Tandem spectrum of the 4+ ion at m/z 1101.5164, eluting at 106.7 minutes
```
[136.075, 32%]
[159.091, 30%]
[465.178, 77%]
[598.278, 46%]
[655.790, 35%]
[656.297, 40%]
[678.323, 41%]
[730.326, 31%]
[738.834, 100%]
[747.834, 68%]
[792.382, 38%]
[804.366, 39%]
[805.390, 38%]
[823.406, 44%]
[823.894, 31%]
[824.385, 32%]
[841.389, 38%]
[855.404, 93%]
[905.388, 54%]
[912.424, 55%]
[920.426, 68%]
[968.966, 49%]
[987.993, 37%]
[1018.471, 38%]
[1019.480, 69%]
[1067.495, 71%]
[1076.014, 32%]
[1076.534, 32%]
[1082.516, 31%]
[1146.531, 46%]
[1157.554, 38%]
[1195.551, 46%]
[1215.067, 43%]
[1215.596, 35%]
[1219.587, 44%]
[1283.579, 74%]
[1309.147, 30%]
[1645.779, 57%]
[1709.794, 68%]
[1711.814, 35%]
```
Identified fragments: 136.075: imm Y, 159.091: imm W, 465.178: int. YWD, 598.278: b10++, 655.790: b11++, 656.297: b11++ isotope, 678.323: b6, 747.834: b13-H2O++, 804.366: b14-H2O++, 823.406: y14-CH4SO++, 841.389: y7-CH4SO, 855.404: y14++, 905.388: y7, 912.424: y15++, 920.426: b8, 968.966: y16++, 1018.471: y8, 1019.480: y17++, 1067.495: b9, 1076.014: y18++, 1146.531: y9, 1157.554: y19++, 1195.551: b10, 1215.067: y20++, 1219.587: y10-CH4SO, 1283.579: y10, 1709.794: y14
Assignment: DPQSHLNQFQDTTIYWDYLTLNPESIHQITYM[Oxidation]FGDR (probable, 90%)
Mods: oxidation on M32
Formula: C198H284N50O63S
Monoisotopic mass: 4402.0277 Da
Error: +2.0 ppm
Matched intensity: 72%

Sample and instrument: Peptides were produced with trypsin as the protease. The fragments were produced by HCD.